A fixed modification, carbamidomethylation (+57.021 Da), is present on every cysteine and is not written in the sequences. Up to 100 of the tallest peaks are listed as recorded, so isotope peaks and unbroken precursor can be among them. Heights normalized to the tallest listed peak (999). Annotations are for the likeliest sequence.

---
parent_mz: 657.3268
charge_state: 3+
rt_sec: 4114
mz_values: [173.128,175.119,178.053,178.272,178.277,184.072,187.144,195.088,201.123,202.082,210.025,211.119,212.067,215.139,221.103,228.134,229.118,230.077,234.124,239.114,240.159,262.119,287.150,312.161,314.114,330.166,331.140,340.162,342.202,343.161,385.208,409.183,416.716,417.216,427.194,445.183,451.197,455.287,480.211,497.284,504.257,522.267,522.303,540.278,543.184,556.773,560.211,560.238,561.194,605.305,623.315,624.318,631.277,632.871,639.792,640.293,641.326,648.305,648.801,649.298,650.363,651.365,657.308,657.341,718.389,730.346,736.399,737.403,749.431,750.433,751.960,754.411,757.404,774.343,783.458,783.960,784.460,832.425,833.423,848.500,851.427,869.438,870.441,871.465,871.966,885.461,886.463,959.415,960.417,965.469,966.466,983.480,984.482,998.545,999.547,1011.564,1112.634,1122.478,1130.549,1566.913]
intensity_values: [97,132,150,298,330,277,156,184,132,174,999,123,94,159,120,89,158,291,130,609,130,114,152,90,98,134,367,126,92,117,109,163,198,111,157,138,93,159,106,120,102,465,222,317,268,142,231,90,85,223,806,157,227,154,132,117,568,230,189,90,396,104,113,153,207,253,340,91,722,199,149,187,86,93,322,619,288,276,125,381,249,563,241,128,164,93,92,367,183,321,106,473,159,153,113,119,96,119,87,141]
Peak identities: y1 +R = 175.12; y4 +AYI = 522.30; y5 +Q = 650.36; y6 +V = 749.43; y7 +V = 848.50; y8 +Y = 1011.56; b5 = 560.24; b6 +A = 631.28; b7 +V = 730.35; b9 +ND = 959.42; b10 +Y = 1122.48; y5 isotope = 651.37; y6 isotope = 750.43; b9 isotope = 960.42
Potential peptides:
1. PVM(+15.99)SEAVNDYVVQAYIR | confident, 99%
Theoretical neutral mass: 1968.9615 Da; Mass error: -1.5 ppm; Backbone bonds with an ion: 9 of 16; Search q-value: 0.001; Protein match: DNA replication licensing factor MCM7 (MCM7, P38132); Protein positions: 650-666; Residues the ladder does not order: P1-E5, N8-D9, A14-I16

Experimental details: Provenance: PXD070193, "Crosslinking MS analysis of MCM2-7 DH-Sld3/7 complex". Sample: Saccharomyces cerevisiae. BS3-crosslinked complex, glycerol gradient purified, acetone precipitated, reduced, alkylated, LysC/trypsin digested, C18 StageTip desalted, Superdex 30 SEC fractionated; nanoLC-MS/MS on Orbitrap Fusion Lumos. Conditions of this sample: run type: fraction series; material: purified MCM2-7 double hexamer-Sld3/Sld7 protein complex; treatment: BS3 crosslinking; dose: 5 mM BS3; extract: tryptic peptides, size exclusion enriched crosslinked peptides; fraction: SEC fraction 9. Enzyme: trypsin. Instrument | Orbitrap Fusion Lumos.